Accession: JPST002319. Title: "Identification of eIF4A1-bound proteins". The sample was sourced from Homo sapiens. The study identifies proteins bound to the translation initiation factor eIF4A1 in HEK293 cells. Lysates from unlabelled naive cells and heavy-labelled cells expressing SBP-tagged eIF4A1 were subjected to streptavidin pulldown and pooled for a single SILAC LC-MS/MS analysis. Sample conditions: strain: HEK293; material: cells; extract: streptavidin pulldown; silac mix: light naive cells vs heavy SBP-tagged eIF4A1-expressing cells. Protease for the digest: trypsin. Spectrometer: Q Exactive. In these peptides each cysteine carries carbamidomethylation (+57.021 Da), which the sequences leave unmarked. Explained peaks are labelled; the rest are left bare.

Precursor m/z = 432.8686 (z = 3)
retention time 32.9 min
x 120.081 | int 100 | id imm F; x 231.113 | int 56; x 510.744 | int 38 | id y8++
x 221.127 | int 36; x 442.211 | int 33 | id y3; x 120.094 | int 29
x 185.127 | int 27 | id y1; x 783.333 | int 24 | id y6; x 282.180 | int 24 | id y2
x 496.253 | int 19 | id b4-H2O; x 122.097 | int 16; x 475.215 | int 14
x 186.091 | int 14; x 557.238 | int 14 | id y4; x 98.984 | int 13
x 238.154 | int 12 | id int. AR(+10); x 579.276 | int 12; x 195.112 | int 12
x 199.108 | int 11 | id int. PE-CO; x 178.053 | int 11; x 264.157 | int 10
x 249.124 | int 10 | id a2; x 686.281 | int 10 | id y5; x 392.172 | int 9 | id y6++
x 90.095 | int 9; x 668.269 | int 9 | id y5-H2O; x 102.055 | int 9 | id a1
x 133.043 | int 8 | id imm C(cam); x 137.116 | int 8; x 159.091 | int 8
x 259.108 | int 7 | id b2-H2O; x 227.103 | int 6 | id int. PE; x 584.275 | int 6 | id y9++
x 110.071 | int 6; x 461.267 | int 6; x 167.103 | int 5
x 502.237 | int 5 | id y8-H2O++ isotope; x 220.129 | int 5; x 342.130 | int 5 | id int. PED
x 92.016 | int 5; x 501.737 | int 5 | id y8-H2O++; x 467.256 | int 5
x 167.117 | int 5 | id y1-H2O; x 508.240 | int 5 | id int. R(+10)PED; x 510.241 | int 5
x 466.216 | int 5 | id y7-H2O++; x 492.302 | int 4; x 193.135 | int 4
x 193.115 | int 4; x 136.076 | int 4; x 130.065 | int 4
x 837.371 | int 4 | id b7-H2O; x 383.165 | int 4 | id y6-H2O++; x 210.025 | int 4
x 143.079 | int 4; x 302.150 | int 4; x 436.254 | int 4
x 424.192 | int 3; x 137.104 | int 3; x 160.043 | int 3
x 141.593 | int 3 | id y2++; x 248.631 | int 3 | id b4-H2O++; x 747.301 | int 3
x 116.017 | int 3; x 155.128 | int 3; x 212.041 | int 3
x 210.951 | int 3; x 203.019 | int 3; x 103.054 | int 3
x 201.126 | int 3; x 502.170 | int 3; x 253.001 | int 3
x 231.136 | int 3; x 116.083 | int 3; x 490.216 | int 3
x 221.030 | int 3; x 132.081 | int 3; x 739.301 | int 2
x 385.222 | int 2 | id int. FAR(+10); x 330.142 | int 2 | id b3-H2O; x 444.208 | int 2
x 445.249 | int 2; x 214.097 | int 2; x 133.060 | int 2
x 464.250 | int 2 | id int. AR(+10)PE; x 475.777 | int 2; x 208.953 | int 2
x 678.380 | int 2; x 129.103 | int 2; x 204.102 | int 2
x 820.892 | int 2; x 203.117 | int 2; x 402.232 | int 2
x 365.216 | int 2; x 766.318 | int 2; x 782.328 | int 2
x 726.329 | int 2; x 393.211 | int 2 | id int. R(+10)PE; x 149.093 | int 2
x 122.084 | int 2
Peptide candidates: {"EFAR(+10)PEDCPR(+10)": 0.99}
Modified residues: a heavy SILAC label on R4 and a heavy SILAC label on R10
Formula: C41[13C]12H81N9[15N]8O18S
Precursor mass error: +0.6 ppm
Intensity explained: 51%
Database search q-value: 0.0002
Organism: Homo sapiens
Neutral mass: 1295.584 Da
Residues the ladder does not order: A3-R4